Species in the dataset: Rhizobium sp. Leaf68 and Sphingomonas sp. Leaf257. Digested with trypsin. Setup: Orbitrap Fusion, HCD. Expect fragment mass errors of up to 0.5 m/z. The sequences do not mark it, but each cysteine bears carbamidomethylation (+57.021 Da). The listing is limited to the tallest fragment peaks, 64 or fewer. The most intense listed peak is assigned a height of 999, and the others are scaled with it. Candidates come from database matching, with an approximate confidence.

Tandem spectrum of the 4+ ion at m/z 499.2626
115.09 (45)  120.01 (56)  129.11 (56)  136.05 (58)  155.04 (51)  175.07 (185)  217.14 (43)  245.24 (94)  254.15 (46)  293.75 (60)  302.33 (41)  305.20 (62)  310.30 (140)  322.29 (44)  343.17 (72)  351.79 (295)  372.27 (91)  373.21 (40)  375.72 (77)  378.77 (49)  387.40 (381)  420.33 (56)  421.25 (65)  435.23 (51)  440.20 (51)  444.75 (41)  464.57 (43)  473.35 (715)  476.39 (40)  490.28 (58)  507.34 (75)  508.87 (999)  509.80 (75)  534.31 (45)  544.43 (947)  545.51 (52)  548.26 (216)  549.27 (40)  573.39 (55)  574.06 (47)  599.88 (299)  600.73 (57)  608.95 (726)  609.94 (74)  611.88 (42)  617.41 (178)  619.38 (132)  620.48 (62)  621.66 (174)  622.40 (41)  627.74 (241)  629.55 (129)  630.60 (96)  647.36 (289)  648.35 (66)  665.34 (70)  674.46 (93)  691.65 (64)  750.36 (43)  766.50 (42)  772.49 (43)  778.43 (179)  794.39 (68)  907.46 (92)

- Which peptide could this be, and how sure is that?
  * LYRDVMEAAGDRPVVFR (secure, 99%)

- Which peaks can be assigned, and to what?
    120.01 F immonium
  136.05 Y immonium
  175.07 y1+
  217.14 b3++
  305.20 y2-NH3+
  322.29 y2+
  387.40 y6++
  421.25 y3+
  473.35 y8++
  508.87 y9++
  544.43 y10++
  548.26 b4+
  549.27 b4+ 13C
  599.88 y11-H2O++
  608.95 y11++
  617.41 y5+
  619.38 a5+
  627.74 y16+++
  647.36 b5+
  648.35 b5+ 13C
  674.46 y12++
  778.43 b6+
  907.46 b7+

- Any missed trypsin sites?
  No cut occurred after R3, so the count is 1.

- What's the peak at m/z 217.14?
  That's b3++ at m/z 217.14, in other words the first 3 residues (LYR), charge 2+.